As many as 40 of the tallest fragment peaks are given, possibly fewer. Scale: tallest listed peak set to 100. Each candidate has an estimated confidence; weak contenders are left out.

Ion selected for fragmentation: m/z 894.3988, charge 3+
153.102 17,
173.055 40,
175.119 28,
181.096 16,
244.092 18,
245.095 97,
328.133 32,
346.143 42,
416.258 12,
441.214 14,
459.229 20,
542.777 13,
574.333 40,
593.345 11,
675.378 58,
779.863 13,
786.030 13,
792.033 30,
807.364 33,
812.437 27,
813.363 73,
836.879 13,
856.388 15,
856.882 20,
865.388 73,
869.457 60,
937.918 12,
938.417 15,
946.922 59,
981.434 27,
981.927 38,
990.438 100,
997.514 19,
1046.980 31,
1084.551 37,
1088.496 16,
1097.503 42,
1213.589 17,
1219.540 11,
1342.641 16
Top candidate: DGAPM[Oxidation]TLSYGNSEEESQGHTGTQLR, 0.99
Intensity explained: 89%
Bond coverage: 19 of 24
Order not fixed by the main ion series: D1-G2, P4-M5, S12-E13, G21-T22, Q23-L24
Peak annotations:
153.102 17 "unassigned",
173.055 40 "b2",
175.119 28 "y1",
181.096 16 "unassigned",
244.092 18 "b3",
245.095 97 "internal PM[Oxidation]",
328.133 32 "internal PM[Oxidation]T-H2O",
346.143 42 "internal PM[Oxidation]T",
416.258 12 "y3",
441.214 14 "unassigned",
459.229 20 "internal PM[Oxidation]TL",
542.777 13 "y10 2+",
574.333 40 "y5",
593.345 11 "unassigned",
675.378 58 "y6",
779.863 13 "y14 2+",
786.030 13 "unassigned",
792.033 30 "unassigned",
807.364 33 "unassigned",
812.437 27 "y7",
813.363 73 "y22 3+",
836.879 13 "y15 2+",
856.388 15 "y16-H2O 2+",
856.882 20 "y16-NH3 2+",
865.388 73 "y16 2+",
869.457 60 "y8",
937.918 12 "y17-H2O 2+",
938.417 15 "y17-H2O 2+ isotope",
946.922 59 "y17 2+",
981.434 27 "y18-H2O 2+",
981.927 38 "y18-NH3 2+",
990.438 100 "y18 2+",
997.514 19 "y9",
1046.980 31 "y19 2+",
1084.551 37 "y10",
1088.496 16 "y20-H2O 2+",
1097.503 42 "y20 2+",
1213.589 17 "y11",
1219.540 11 "y22 2+",
1342.641 16 "y12"

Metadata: The enzyme used for digestion was trypsin. Which instrument and fragmentation? Q Exactive and HCD.